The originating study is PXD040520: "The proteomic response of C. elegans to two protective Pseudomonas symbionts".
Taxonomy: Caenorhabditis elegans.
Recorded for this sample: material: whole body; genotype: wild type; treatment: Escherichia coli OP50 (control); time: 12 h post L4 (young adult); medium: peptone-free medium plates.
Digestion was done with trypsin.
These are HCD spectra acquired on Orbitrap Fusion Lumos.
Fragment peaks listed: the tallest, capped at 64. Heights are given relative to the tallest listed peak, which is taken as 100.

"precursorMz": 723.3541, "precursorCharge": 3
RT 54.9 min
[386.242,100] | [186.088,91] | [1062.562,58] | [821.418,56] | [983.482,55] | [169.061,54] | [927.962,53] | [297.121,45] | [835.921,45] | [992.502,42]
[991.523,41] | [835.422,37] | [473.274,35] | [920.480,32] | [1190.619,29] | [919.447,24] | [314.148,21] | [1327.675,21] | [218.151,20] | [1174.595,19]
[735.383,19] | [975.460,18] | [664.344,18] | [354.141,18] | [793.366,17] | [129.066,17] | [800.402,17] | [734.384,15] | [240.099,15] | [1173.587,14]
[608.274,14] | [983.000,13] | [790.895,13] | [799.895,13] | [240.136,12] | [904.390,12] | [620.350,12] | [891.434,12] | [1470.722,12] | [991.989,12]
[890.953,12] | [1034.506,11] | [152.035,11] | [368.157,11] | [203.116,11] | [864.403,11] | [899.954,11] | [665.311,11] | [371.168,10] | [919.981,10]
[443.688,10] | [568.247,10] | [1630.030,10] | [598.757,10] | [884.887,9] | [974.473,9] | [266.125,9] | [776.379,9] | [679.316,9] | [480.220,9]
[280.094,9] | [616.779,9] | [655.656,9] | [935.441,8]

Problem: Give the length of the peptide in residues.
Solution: 22 residues long.

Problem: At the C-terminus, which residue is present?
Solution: K, that is, lysine.

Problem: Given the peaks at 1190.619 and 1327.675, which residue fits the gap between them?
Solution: Gap: 137.056 | Match: histidine (H) | Residue mass: 137.059

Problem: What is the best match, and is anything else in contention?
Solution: GQQGQAEAAHQAAVSNFSPAAK
Match probability: 99%

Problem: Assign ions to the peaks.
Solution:
386.242 → y4
186.088 → b2
1062.562 → y11
821.418 → y8
983.482 → y20-NH3++
169.061 → b2-NH3
927.962 → y19++
297.121 → b3-NH3
835.921 → y17++ iso1
991.523 → y10
835.422 → y17++
473.274 → y5
920.480 → y9
1190.619 → y12
919.447 → y19-NH3++
314.148 → b3
1327.675 → y13
218.151 → y2
1174.595 → y12-NH3 iso1
735.383 → y15++
664.344 → y13++
354.141 → b4-NH3
800.402 → y16++ iso1
734.384 → y7
1173.587 → y12-NH3
790.895 → y16-H2O++
799.895 → y16++
240.136 → internal-PAA
991.989 → y20++
371.168 → b4
266.125 → internal-HQ

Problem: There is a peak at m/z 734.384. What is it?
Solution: Peak m/z 734.384 -> y7: the last 7 residues (NFSPAAK), charge 1+.

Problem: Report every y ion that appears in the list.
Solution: y2, y4, y5, y7, y8, y9, y10, y11, y12, y13, y15, y16, y17, y19 and y20.

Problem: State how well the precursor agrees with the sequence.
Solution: We calculate m/z 723.3542, so the error is -0.1 ppm.

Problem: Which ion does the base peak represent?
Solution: m/z 386.242 is assigned as y4, that is, the last 4 residues (PAAK), charge 1+.